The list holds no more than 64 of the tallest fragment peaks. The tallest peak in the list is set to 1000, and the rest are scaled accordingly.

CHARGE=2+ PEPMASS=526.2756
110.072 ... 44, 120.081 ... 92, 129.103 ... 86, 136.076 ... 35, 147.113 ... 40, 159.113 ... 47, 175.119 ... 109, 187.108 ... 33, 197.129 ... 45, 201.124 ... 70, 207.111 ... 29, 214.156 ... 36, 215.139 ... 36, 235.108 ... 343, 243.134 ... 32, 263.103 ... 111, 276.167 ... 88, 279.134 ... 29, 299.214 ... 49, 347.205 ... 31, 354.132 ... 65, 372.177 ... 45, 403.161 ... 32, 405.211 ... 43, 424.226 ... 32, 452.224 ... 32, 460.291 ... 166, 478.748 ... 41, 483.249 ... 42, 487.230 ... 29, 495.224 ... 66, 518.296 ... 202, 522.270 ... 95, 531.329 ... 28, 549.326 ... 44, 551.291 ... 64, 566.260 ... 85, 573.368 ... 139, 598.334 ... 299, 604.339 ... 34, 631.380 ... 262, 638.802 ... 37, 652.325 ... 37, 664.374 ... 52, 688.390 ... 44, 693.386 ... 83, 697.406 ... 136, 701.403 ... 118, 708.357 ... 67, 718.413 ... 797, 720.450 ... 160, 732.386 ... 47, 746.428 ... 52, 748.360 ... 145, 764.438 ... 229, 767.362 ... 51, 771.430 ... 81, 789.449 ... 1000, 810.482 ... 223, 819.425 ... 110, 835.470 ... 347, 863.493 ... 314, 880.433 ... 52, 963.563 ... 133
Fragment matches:
y1 +R: 175.119
y2 +T: 276.167
y3 +E: 405.211
y4 +L: 518.296
y5 +L: 631.380
y6 +S: 718.413
y7 +A: 789.449
b2 +DF: 263.103
b4-18: 403.161
a2: 235.108
int SL: 201.124
int LE-28: 215.139
int LE: 243.134
imm(F): 120.081
Best match: DFASLLETR
How sure: 99%
Modified residues: none
Monoisotopic mass: 1050.5346 Da
Mass error: +2.0 ppm
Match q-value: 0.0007
Protein match: Dihydrolipoamide acetyltransferase component of pyruvate dehydrogenase complex (BN1205_000210, V4ZM53)
Position in protein: 915-923
Species: Toxoplasma gondii
Neutral mass: 1050.537 Da
Residues the ladder does not order: D1-F2

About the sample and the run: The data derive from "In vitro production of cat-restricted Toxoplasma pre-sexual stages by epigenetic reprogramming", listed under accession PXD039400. Species in the dataset: Homo sapiens and Toxoplasma gondii RH. Cleavage enzyme: trypsin. These spectra were measured on Q Exactive HF.